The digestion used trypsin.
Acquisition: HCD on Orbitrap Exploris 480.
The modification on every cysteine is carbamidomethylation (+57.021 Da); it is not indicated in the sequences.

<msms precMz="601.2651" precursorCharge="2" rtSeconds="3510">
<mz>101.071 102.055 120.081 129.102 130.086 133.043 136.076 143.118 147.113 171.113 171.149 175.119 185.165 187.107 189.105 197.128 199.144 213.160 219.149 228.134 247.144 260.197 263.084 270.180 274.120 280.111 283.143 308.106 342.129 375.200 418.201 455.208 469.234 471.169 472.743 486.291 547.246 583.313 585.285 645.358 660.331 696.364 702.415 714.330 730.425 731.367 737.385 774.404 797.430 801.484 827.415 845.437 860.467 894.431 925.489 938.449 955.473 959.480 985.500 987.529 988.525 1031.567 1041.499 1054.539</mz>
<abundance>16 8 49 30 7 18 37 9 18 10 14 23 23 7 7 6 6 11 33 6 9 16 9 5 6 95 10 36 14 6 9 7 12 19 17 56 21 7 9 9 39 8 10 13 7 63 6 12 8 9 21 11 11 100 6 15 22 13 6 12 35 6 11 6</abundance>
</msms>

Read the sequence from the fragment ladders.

For the precursor at m/z 601.2651 in charge state 2+, the neutral mass is 1200.516 Da.

The y series goes from the C-terminus, and its starting value is water plus a proton (19.018):
y1 175.119: +156.101 = R
y3 418.201: +243.082 = a gap consistent with D + Q, or E + N, or G + W
y4 547.246: +129.045 = E
y5 660.331: +113.085 = L/I
y6 731.367: +71.036 = A
y7 894.431: +163.064 = Y
y8 1041.499: +147.068 = F
The whole peptide (MH+) lies 160.02 above the last y ion, matching C(+57.02)

Starting from a proton (1.007), the b series reads from the N-terminus:
b2 308.106: +307.099 = a gap consistent with C(+57.02) + F
b3 471.169: +163.063 = Y

Reading, N- to C-terminus: CFYALE<243.082>R (unresolved stretches are given as masses). Read L as L or I.

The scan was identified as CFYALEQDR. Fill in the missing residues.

243.082: QD, 243.086 by calculation
Its calculated mass is 1200.523 Da, and the precursor gives 1200.516.

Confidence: strong
Ion assignments: 894.431 is y7, 280.111 is a2, 731.367 is y6, 120.081 is imm(F), 660.331 is y5, 136.076 is imm(Y), 308.106 is b2, 175.119 is y1, 547.246 is y4, 471.169 is b3, 133.043 is a1, 101.071 is imm(Q), 1041.499 is y8, 418.201 is y3, 102.055 is imm(E)